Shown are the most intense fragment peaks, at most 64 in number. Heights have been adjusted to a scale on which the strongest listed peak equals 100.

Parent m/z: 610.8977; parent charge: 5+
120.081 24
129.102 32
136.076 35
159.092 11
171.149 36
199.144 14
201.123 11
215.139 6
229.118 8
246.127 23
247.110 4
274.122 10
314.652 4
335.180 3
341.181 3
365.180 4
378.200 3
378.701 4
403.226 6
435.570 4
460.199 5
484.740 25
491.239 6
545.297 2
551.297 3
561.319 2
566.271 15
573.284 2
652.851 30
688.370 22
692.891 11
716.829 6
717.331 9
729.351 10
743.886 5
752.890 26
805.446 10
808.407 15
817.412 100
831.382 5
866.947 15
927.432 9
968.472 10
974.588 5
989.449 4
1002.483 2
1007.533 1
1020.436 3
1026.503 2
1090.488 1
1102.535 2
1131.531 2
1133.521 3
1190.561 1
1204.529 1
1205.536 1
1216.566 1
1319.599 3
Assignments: [(136.076, "imm(Y)"), (484.740, "y8 2+"), (120.081, "imm(F)"), (566.271, "y9 2+"), (159.092, "imm(W)"), (274.122, "b2"), (968.472, "y8"), (491.239, "y4"), (460.199, "b3"), (378.701, "y6 2+"), (314.652, "y5 2+"), (378.200, "internal TLY"), (341.181, "internal PDK"), (573.284, "b4"), (1131.531, "y9")]
Call: C[+57.0215]IWLNSQFREEEITLYPDKHGC[+57.0215]VR, probability 90%
PTMs: carbamidomethylation on C1 and carbamidomethylation on C22 | Elemental formula: C134H204N38O40S2 | Monoisotopic mass: 3049.4538 Da | Matched intensity: 26% | Bond coverage: 8 of 23 | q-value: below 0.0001 | Protein: Ubiquitin carboxyl-terminal hydrolase 7 (USP7, Q93009) | Position in protein: 896-919 | Taxon: Homo sapiens | Neutral mass: 3049.452 Da | Order not shown by the fragments: C1-I2, N5-L15, P17-D18, G21-R24

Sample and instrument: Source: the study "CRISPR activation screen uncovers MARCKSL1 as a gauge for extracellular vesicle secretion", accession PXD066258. The origin of the sample is Homo sapiens. For digestion, trypsin was used. Precursor fragmentation: HCD.